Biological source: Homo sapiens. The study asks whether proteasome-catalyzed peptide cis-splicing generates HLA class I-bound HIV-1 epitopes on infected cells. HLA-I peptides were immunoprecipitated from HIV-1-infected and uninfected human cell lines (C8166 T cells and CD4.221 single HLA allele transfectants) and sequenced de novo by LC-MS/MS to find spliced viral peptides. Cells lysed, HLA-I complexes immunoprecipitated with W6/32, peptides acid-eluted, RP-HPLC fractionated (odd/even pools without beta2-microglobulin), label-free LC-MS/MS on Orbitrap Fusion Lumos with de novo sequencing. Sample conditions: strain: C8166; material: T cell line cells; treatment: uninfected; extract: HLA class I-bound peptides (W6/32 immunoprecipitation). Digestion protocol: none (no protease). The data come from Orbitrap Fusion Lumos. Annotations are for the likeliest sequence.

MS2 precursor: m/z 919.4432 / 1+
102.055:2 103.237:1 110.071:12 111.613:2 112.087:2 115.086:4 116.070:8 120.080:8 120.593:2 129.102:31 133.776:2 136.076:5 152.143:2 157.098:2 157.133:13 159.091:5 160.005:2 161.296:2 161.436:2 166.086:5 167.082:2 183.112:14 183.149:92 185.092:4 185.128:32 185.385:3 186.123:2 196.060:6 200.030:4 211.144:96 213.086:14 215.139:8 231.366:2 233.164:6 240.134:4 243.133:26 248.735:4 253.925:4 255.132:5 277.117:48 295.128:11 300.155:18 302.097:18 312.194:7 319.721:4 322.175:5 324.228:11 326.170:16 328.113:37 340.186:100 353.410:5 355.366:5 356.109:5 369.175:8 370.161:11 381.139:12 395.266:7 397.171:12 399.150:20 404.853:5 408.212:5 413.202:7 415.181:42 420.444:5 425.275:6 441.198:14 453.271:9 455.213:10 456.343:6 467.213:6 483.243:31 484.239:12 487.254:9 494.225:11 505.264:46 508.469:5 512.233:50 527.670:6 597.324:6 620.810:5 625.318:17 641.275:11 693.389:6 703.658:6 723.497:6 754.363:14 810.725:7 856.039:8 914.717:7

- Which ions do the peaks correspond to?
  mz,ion
102.06,imm E
120.08,imm F
157.13,a2
166.09,y1
185.13,b2
277.12,y2-18
295.13,y2
300.16,b3
302.10,internal ADD
322.18,internal PLE-18
326.17,internal DPL
328.11,internal DDP
340.19,internal PLE
397.17,b4-18
399.15,internal ADDP
408.21,y3
415.18,b4
441.20,internal DDPL
455.21,internal DPLE
484.24,a5
487.25,y4-18
494.23,b5-18
505.26,y4
512.23,b5
597.32,a6
625.32,b6
754.36,b7

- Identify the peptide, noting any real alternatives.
  1. LADDPLEF	secure

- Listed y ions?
  y1, y2, y3 and y4.

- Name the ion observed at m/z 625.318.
  That's b6 at m/z 625.318, in other words the first 6 residues (LADDPL), charge 1+.

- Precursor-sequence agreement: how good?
  theoretical_mz=919.4407; error=+2.7 ppm.

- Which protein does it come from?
  DNA-directed RNA polymerase III subunit RPC3 (POLR3C, Q9BUI4), residues 315 to 322.